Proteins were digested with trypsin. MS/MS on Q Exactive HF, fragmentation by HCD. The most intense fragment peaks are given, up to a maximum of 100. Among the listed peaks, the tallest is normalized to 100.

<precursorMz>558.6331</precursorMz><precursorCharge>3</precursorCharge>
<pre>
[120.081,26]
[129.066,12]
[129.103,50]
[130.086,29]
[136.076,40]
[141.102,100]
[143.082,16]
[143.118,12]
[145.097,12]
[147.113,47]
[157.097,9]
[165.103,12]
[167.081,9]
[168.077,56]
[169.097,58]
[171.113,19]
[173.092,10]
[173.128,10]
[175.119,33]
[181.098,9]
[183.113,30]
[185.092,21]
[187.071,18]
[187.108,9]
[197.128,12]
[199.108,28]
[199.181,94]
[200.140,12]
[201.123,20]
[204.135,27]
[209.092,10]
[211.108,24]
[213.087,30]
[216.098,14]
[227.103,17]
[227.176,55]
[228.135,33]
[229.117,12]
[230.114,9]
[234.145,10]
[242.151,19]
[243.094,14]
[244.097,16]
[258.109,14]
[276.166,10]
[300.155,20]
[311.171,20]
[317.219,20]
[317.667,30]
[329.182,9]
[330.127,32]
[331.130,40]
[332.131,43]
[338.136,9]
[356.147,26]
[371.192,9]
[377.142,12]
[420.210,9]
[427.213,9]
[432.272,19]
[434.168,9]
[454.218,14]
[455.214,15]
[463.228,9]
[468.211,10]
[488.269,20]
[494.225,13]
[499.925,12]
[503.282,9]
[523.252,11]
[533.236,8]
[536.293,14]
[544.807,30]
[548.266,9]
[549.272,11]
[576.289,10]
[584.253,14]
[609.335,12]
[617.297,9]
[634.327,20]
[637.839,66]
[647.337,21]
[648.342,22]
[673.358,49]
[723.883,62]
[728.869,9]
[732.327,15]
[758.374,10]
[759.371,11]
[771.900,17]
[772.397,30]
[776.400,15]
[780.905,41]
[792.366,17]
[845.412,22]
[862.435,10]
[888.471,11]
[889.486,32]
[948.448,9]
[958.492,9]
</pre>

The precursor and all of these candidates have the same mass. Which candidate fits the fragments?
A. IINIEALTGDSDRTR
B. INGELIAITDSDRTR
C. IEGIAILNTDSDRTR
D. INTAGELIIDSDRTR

D
b and y ions matched: 8 for A, 8 for B, 7 for C and 15 for D.

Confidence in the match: firm
Interpreted peaks: 175.119 (y1); 200.140 (a2); 211.108 (b2-17); 228.135 (b2); 230.114 (internal TAG); 258.109 (internal AGE); 276.166 (y2); 300.155 (internal GEL); 311.171 (b3-18); 317.667 (y5^2+); 329.182 (b3); 371.192 (internal AGEL); 432.272 (y3); 488.269 (y8^2+); 536.293 (y9-17^2+); 544.807 (y9^2+); 609.335 (y10^2+); 617.297 (y5-17); 634.327 (y5); 637.839 (y11^2+); 673.358 (y12^2+); 723.883 (y13^2+); 732.327 (y6-17); 771.900 (y14-18^2+); 772.397 (y14-17^2+); 780.905 (y14^2+); 845.412 (y7-17); 862.435 (y7); 958.492 (y8-17)